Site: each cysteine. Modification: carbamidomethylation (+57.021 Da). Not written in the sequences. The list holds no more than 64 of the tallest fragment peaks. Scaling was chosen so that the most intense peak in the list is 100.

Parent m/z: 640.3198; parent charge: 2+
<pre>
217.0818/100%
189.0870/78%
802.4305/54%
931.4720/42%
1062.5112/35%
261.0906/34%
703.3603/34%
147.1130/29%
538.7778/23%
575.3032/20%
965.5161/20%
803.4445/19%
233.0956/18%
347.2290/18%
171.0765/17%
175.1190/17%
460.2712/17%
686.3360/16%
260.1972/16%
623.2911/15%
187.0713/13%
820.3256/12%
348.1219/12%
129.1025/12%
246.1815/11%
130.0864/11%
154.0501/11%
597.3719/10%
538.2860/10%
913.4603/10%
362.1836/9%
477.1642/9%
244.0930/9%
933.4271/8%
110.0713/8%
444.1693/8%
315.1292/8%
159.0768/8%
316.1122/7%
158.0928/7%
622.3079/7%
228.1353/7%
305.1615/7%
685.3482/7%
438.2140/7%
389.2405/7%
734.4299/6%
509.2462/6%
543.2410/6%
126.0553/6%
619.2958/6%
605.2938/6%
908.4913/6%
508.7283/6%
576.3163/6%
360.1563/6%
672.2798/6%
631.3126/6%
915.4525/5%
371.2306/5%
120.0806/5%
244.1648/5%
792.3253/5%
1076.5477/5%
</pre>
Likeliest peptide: ADQGSSHHITVK
Assignment confidence: 0.99
Molecular formula: C53H86N18O19
Bond coverage: 9 of 11
Source protein: Desmoplakin (DSP, E1BKT9)
Residues: 704-715
Species: Bos taurus
Peptide ends: one end was not made by the enzyme
Fragment annotation:
<pre>
217.0818/100% ?
189.0870/78% ?
802.4305/54% ?
931.4720/42% ?
1062.5112/35% ?
261.0906/34% ?
703.3603/34% ?
147.1130/29% y1
538.7778/23% y10-NH3^2+
575.3032/20% ?
965.5161/20% y9
803.4445/19% y7-H2O
233.0956/18% ?
347.2290/18% y3
171.0765/17% ?
175.1190/17% ?
460.2712/17% ?
686.3360/16% ?
260.1972/16% ?
623.2911/15% ?
187.0713/13% b2
820.3256/12% b8
348.1219/12% ?
129.1025/12% y1-H2O
246.1815/11% y2
130.0864/11% y1-NH3
154.0501/11% ?
597.3719/10% y5
538.2860/10% y10-H2O^2+
913.4603/10% ?
362.1836/9% ?
477.1642/9% ?
244.0930/9% ?
933.4271/8% ?
110.0713/8% immonium H
444.1693/8% ?
315.1292/8% b3
159.0768/8% a2
316.1122/7% ?
158.0928/7% ?
622.3079/7% ?
228.1353/7% ?
305.1615/7% ?
685.3482/7% ?
438.2140/7% ?
389.2405/7% ?
734.4299/6% y6
509.2462/6% ?
543.2410/6% ?
126.0553/6% ?
619.2958/6% ?
605.2938/6% ?
908.4913/6% y8
508.7283/6% b10-H2O^2+
576.3163/6% ?
360.1563/6% ?
672.2798/6% ?
631.3126/6% precursor-H2O^2+
915.4525/5% ?
371.2306/5% ?
120.0806/5% ?
244.1648/5% ?
792.3253/5% ?
1076.5477/5% y10-NH3
</pre>

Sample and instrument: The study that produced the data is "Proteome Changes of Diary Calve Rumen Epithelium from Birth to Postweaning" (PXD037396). Species sampled: Bos taurus. Experimental condition: strain: Holstein; material: rumen epithelium. Protease for the digest: trypsin. Precursors were fragmented using HCD; instrument: Q Exactive HF.